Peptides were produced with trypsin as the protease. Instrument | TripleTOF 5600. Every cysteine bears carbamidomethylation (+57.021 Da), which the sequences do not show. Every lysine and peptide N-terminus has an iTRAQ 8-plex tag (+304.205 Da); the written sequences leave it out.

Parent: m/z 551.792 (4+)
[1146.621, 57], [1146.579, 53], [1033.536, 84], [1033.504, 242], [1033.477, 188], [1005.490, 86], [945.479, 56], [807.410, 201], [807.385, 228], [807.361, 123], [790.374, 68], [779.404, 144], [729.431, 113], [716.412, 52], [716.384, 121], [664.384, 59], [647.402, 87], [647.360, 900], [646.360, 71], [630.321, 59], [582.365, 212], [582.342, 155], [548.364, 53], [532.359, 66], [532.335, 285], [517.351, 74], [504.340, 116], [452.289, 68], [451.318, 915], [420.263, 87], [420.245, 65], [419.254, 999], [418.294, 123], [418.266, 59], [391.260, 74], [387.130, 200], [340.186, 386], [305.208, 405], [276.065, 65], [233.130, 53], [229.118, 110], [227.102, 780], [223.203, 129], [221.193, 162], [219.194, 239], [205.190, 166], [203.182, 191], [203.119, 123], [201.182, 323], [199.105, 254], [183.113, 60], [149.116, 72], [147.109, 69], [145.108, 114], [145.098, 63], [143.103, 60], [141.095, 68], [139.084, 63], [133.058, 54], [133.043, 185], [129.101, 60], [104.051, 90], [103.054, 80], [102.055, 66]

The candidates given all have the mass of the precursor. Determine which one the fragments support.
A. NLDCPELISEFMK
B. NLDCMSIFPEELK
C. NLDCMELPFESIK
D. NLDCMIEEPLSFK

A fits best. Counting the matched b and y ions gives 10 for A, 6 for B, 6 for C and 6 for D.

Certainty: secure
Ion assignments:
- 102.055: immonium E
- 104.051: immonium M
- 133.043: immonium C(cam)
- 227.102: internal PE
- 229.118: internal LD
- 276.065: internal DC
- 340.186: internal PEL
- 391.260: a1
- 419.254: b1
- 451.318: y1
- 504.340: a2
- 532.335: b2
- 582.365: y2
- 647.360: b3
- 729.431: y3
- 779.404: y10^2+
- 790.374: b4-17
- 807.385: b4
- 1033.504: b6
- 1146.579: b7